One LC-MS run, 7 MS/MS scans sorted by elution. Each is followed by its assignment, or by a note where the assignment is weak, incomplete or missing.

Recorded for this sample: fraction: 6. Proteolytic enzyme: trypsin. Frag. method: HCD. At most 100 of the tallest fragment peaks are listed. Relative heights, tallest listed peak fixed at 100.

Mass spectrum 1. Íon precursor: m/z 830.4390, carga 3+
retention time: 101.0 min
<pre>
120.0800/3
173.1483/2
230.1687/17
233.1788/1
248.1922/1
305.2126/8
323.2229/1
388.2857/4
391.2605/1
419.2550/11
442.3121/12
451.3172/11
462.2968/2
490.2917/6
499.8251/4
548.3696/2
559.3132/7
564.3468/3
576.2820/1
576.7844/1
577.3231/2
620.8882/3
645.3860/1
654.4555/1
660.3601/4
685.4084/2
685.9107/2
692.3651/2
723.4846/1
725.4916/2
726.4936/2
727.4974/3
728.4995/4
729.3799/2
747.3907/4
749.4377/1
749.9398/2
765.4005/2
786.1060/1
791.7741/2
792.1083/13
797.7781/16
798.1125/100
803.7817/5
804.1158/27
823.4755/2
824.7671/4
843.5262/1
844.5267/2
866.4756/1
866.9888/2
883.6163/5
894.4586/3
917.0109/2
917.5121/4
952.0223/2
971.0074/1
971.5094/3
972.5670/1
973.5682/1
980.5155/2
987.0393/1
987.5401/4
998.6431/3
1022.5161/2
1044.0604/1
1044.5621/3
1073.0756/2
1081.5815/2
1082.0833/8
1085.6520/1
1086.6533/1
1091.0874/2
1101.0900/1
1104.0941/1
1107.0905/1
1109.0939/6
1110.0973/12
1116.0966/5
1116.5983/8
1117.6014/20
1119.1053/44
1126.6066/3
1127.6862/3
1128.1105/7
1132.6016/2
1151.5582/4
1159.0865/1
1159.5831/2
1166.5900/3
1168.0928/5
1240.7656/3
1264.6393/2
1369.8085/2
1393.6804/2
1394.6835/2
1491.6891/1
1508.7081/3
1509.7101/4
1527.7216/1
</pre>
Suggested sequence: (+304.21)-NAS(+79.97)TSFQELEDK(+304.21)K(+304.21)
ID confidence: about even, 50%
Not ruled out: (+304.21)-NAST(+79.97)SFQELEDK(+304.21)K(+304.21), less likely, 25%; (+304.21)-NASTS(+79.97)FQELEDK(+304.21)K(+304.21), less likely, 20%
These differ only in where the modification sits.
Fragment matches (best match): 451.3172 y1 +K(+304.21), 883.6163 y2 +K(+304.21), 442.3121 y2(2+), 998.6431 y3 +D, 499.8251 y3(2+), 1127.6862 y4 +E, 564.3468 y4(2+), 1240.7656 y5 +L, 620.8882 y5(2+), 1369.8085 y6 +E, 685.4084 y6(2+), 749.4377 y7(2+) +Q, 917.0109 y10(2+) +TSF, 419.2550 b1 +(+304.21)-N, 490.2917 b2 +A, 987.0393 y12-H3PO4(2+), 559.3132 b3-H3PO4, 660.3601 b4-H3PO4, 747.3907 b5-H3PO4, 894.4586 b6-H3PO4, 1022.5161 b7-H3PO4, 1151.5582 b8-H3PO4, 1264.6393 b9-H3PO4, 1393.6804 b10-H3PO4, 1508.7081 b11-H3PO4, 971.0074 b12-H3PO4(2+), 391.2605 a1, 462.2968 a2, 797.7781 p-H3PO4(3+), 824.7671 p-NH3(3+), 120.0800 imm(F), 305.2126 tag ion, 685.9107 y6(2+) isotope, 749.9398 y7(2+) isotope, 917.5121 y10(2+) isotope, 971.5094 b12-H3PO4(2+) isotope, 1394.6835 b10-H3PO4 isotope, 1509.7101 b11-H3PO4 isotope

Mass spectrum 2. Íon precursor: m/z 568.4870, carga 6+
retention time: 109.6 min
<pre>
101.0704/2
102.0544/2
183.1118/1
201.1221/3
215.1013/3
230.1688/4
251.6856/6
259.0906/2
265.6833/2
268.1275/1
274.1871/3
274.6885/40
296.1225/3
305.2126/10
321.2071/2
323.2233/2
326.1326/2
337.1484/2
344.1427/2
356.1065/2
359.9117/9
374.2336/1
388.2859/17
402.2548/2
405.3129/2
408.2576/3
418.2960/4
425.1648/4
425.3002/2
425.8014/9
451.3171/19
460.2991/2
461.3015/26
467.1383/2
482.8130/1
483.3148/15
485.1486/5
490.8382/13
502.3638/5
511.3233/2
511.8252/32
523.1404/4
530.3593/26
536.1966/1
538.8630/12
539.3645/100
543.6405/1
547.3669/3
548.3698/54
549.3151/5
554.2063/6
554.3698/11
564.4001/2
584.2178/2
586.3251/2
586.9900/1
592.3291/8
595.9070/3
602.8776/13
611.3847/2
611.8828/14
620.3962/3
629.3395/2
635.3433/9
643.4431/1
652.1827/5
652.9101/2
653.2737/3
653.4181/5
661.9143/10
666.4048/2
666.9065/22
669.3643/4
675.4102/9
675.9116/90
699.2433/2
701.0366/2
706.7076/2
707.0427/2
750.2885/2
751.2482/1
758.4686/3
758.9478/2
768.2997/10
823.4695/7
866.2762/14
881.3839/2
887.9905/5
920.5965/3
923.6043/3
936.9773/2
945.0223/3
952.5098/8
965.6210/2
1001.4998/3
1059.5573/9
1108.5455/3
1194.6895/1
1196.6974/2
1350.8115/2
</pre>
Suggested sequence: (+304.21)-LK(+304.21)N(+0.98)GLSQPS(+79.97)EEEVDIPK(+304.21)PK(+304.21)
ID confidence: highly likely, 90%
Fragment matches: 451.3171 y1 +K(+304.21), 548.3698 y2 +P, 274.6885 y2(2+), 490.8382 y3(2+) +K(+304.21), 539.3645 y4(2+) +P, 359.9117 y4(3+), 595.9070 y5(2+) +I, 653.4181 y6(2+) +D, 418.2960 b1 +(+304.21)-L, 425.8014 b2(2+) +K(+304.21), 965.6210 b3 +N(+0.98), 483.3148 b3(2+), 511.8252 b4(2+) +G, 611.8828 b6(2+) +LS, 1350.8115 b7 +Q, 675.9116 b7(2+), 936.9773 b11(2+), 1001.4998 b12(2+) +E, 1108.5455 b14(2+) +VD, 530.3593 y2-H2O, 758.4686 y8-H2O(2+), 602.8776 b6-H2O(2+), 666.9065 b7-H2O(2+), 758.9478 b9-H3PO4(2+), 823.4695 b10-H3PO4(2+), 887.9905 b11-H3PO4(2+), 952.5098 b12-H3PO4(2+), 1059.5573 b14-H3PO4(2+), 183.1118 internal LS-H2O, 201.1221 internal LS, 215.1013 internal VD, 259.0906 internal EE, 326.1326 internal EVD-H2O, 344.1427 internal EVD, 523.1404 internal PS(+79.97)EE, 643.4431 internal IPK(+304.21), 652.1827 internal PS(+79.97)EEE, 751.2482 internal PS(+79.97)EEEV, 101.0704 imm(Q), 102.0544 imm(E), 305.2126 tag ion

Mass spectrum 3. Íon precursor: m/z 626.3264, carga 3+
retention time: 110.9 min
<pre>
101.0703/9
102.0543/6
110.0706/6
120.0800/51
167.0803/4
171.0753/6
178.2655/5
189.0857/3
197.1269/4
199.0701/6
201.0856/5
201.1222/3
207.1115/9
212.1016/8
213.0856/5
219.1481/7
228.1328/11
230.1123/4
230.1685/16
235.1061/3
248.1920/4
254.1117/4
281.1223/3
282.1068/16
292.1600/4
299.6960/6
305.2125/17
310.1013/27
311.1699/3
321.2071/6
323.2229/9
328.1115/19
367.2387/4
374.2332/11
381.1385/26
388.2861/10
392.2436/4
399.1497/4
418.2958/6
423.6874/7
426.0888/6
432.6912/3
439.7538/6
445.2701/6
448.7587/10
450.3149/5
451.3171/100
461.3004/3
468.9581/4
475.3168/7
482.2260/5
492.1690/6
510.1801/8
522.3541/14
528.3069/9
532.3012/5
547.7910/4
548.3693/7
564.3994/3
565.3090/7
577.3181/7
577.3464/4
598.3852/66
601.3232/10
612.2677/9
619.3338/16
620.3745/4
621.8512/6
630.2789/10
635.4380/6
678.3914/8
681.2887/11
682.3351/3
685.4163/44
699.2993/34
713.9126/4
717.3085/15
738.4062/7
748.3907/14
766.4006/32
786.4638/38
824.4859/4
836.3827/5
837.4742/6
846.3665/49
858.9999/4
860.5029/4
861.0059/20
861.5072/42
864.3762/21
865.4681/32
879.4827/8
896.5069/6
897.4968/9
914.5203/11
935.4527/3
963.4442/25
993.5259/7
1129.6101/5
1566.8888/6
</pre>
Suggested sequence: (+304.21)-S(+79.97)ASSFVQTSFK(+304.21)
ID confidence: about even, 55%
Not ruled out: (+304.21)-SAS(+79.97)SFVQTSFK(+304.21), less likely, 25%
These differ only in where the modification sits.
Fragment matches (best match): 451.3171 y1 +K(+304.21), 598.3852 y2 +F, 299.6960 y2(2+), 685.4163 y3 +S, 786.4638 y4 +T, 914.5203 y5 +Q, 630.2789 b3 +(+304.21)-S(+79.97)AS, 717.3085 b4 +S, 864.3762 b5 +F, 963.4442 b6 +V, 896.5069 y5-H2O, 897.4968 y5-NH3, 448.7587 y5-H2O(2+), 445.2701 b2-H3PO4, 532.3012 b3-H3PO4, 612.2677 b3-H2O, 619.3338 b4-H3PO4, 699.2993 b4-H2O, 766.4006 b5-H3PO4, 846.3665 b5-H2O, 865.4681 b6-H3PO4, 993.5259 b7-H3PO4, 836.3827 a5, 935.4527 a6, 171.0753 internal TS-H2O, 189.0857 internal TS, 207.1115 internal SF-CO, 212.1016 internal QT-H2O, 228.1328 internal VQ, 230.1123 internal QT, 235.1061 internal SF, 101.0703 imm(Q), 120.0800 imm(F), 305.2125 tag ion

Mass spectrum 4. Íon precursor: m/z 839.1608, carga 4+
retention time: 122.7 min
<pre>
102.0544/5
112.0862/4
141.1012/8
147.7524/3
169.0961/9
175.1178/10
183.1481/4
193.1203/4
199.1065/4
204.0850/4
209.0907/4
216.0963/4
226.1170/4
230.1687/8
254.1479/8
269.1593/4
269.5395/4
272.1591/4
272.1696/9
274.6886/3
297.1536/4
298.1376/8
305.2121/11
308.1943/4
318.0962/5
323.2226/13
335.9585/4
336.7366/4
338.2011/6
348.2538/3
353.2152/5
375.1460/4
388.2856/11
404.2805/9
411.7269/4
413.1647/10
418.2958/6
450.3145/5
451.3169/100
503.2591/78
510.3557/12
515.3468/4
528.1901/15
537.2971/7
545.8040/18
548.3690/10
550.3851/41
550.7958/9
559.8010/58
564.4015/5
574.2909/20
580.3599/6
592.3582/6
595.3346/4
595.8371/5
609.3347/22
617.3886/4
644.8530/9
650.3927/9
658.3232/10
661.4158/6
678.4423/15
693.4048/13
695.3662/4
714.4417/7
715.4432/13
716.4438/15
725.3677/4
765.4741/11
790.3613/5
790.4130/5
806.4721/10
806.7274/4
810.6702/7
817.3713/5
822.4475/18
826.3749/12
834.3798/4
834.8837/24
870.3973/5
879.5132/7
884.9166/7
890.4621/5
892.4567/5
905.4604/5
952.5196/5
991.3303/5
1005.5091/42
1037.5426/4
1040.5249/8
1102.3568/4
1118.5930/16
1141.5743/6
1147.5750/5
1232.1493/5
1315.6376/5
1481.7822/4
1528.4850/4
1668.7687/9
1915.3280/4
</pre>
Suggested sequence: (+304.21)-VSTTENS(+79.97)LVALSVPAEDDTC(+57.02)N(+0.98)SQVK(+304.21)
ID confidence: highly likely, 90%
Fragment matches: 451.3169 y1 +K(+304.21), 550.3851 y2 +V, 678.4423 y3 +Q, 765.4741 y4 +S, 1040.5249 y6 +C(+57.02)N(+0.98), 1141.5743 y7 +T, 1668.7687 y12, 834.8837 y12(2+), 404.2805 b1 +(+304.21)-V, 592.3582 b3 +ST, 693.4048 b4 +T, 822.4475 b5 +E, 1315.6376 b9, 661.4158 y3-NH3, 826.3749 y12-NH3(2+), 1005.5091 b7-H3PO4, 1118.5930 b8-H3PO4, 254.1479 internal ALS-H2O, 272.1591 internal ALS, 298.1376 internal PAE, 413.1647 internal PAED, 528.1901 internal PAEDD, 102.0544 imm(E), 305.2121 tag ion

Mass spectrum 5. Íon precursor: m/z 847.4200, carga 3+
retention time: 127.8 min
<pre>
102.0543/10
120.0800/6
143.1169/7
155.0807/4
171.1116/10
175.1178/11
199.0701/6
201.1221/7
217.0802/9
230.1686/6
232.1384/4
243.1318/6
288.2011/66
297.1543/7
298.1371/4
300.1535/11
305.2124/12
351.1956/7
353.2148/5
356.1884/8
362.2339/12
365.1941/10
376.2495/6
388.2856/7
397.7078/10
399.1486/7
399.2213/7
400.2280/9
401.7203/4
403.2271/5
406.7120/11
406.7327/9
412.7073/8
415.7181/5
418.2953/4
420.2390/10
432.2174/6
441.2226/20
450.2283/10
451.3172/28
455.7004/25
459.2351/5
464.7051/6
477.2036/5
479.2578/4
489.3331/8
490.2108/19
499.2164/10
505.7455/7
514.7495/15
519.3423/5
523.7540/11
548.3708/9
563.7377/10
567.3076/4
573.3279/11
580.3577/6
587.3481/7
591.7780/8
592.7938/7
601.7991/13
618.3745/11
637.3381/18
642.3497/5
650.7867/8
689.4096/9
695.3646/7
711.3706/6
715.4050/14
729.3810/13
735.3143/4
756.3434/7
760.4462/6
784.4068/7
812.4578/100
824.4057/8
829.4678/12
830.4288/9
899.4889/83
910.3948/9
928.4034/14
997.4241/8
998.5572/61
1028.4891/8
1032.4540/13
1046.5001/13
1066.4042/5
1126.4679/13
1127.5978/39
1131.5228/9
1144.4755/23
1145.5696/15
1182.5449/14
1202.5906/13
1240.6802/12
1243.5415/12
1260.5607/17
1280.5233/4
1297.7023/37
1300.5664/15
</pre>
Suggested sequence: (+304.21)-GPNS(+79.97)STSEVGLEVSPGAALDLR
ID confidence: highly likely, 90%
Not ruled out: (+304.21)-GPNSS(+79.97)TSEVGLEVSPGAALDLR, less likely, 5%
These differ only in where the modification sits.
Fragment matches (best match): 175.1178 y1 +R, 288.2011 y2 +L, 403.2271 y3 +D, 587.3481 y5 +AL, 715.4050 y7 +GA, 812.4578 y8 +P, 406.7327 y8(2+), 899.4889 y9 +S, 998.5572 y10 +V, 1127.5978 y11 +E, 1240.6802 y12 +L, 1297.7023 y13 +G, 362.2339 b1 +(+304.21)-G, 573.3279 b3 +PN, 928.4034 b6 +S(+79.97)ST, 1144.4755 b8 +SE, 1243.5415 b9 +V, 1300.5664 b10 +G, 642.3497 b4-H3PO4, 729.3810 b5-H3PO4, 830.4288 b6-H3PO4, 910.3948 b6-H2O, 997.4241 b7-H2O, 1046.5001 b8-H3PO4, 1126.4679 b8-H2O, 1145.5696 b9-H3PO4, 1202.5906 b10-H3PO4, 143.1169 internal GL-CO, 155.0807 internal PG, 171.1116 internal GL, 199.0701 internal SE-H2O, 217.0802 internal SE, 243.1318 internal LE, 297.1543 internal PGAA, 300.1535 internal GLE, 399.2213 internal EVGL, 102.0543 imm(E), 305.2124 tag ion

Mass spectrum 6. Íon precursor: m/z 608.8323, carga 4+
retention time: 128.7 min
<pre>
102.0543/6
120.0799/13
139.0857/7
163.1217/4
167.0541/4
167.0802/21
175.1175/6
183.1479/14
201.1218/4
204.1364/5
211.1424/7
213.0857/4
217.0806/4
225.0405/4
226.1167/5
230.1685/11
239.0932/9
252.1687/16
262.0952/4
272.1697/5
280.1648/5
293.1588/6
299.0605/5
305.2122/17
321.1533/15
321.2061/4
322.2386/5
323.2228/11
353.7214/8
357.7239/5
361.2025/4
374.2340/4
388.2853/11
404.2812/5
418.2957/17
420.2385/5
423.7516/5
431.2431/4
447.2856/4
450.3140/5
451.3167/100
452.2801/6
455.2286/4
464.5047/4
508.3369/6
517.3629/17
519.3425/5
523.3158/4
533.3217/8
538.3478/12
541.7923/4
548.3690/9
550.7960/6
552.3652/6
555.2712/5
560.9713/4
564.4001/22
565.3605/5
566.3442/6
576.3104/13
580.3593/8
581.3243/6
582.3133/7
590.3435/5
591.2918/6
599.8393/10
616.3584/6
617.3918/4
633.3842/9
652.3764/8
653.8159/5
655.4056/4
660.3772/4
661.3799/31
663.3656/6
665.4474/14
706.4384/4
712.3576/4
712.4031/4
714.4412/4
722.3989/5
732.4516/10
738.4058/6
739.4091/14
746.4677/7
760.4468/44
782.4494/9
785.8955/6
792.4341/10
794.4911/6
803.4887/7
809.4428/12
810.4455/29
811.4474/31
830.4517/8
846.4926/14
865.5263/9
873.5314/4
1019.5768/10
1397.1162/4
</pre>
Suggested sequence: (+304.21)-IDGAVISEST(+79.97)PIAETIK(+304.21)
ID confidence: about even, 55%
Not ruled out: (+304.21)-IDGAVIS(+79.97)ESTPIAETIK(+304.21), less likely, 25%; (+304.21)-IDGAVISES(+79.97)TPIAETIK(+304.21), less likely, 20%
These differ only in where the modification sits.
Fragment matches (best match): 451.3167 y1 +K(+304.21), 564.4001 y2 +I, 665.4474 y3 +T, 794.4911 y4 +E, 865.5263 y5 +A, 418.2957 b1 +(+304.21)-I, 533.3217 b2 +D, 590.3435 b3 +G, 661.3799 b4 +A, 760.4468 b5 +V, 873.5314 b6 +I, 633.3842 a4, 732.4516 a5, 102.0543 imm(E), 305.2122 tag ion

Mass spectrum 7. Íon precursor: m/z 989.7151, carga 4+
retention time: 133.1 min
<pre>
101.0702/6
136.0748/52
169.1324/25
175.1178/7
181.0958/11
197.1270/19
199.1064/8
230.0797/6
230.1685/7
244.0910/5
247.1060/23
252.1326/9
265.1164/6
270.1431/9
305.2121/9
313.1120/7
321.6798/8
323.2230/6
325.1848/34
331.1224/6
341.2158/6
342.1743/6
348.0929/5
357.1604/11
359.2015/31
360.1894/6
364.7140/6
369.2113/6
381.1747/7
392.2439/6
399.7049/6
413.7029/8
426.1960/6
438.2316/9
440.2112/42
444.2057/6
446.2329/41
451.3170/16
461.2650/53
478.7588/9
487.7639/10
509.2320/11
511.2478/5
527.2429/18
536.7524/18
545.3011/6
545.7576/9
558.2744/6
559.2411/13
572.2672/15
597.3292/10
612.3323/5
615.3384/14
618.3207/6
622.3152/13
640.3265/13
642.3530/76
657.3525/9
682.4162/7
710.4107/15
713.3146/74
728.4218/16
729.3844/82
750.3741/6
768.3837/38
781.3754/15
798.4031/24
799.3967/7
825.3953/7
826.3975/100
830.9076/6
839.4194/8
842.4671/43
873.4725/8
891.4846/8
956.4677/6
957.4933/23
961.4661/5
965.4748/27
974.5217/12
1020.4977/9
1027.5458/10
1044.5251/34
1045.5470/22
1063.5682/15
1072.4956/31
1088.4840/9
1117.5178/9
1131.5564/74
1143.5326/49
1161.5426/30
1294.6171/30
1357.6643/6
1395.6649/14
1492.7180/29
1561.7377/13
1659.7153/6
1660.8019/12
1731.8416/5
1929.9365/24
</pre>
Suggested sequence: (+304.21)-SS(+79.97)PGLYTAPVQDSLQPTAVS(+79.97)PTYSSDISPVSPSR
ID confidence: almost certain, 98%
Fragment matches: 175.1178 y1 +R, 359.2015 y3 +PS, 446.2329 y4 +S, 545.3011 y5 +V, 642.3530 y6 +P, 321.6798 y6(2+), 729.3844 y7 +S, 842.4671 y8 +I, 957.4933 y9 +D, 1044.5251 y10 +S, 1131.5564 y11 +S, 1294.6171 y12 +Y, 1395.6649 y13 +T, 1492.7180 y14 +P, 1659.7153 y15 +S(+79.97), 392.2439 b1 +(+304.21)-S, 559.2411 b2 +S(+79.97), 713.3146 b4 +PG, 826.3975 b5 +L, 1161.5426 b8 +YTA, 1357.6643 b10 +PV, 342.1743 y3-NH3, 1561.7377 y15-H3PO4, 781.3754 y15-H3PO4(2+), 1660.8019 y16-H3PO4, 830.9076 y16-H3PO4(2+), 1731.8416 y17-H3PO4, 1929.9365 y19-H3PO4, 965.4748 y19-H3PO4(2+), 461.2650 b2-H3PO4, 615.3384 b4-H3PO4, 728.4218 b5-H3PO4, 891.4846 b6-H3PO4, 1072.4956 b7-H2O, 1063.5682 b8-H3PO4, 1143.5326 b8-H2O, 798.4031 a5, 169.1324 internal PV-CO, 181.0958 internal PT-H2O, 197.1270 internal PV, 199.1064 internal PT, 244.0910 internal QD, 247.1060 internal YT-H2O, 252.1326 internal TAP-H2O, 265.1164 internal YT, 270.1431 internal TAP, 313.1120 internal QDS-H2O, 325.1848 internal PVQ, 331.1224 internal QDS, 369.2113 internal TAPV, 440.2112 internal PVQD, 444.2057 internal QDSL, 527.2429 internal PVQDS, 640.3265 internal PVQDSL, 101.0702 imm(Q), 136.0748 imm(Y), 305.2121 tag ion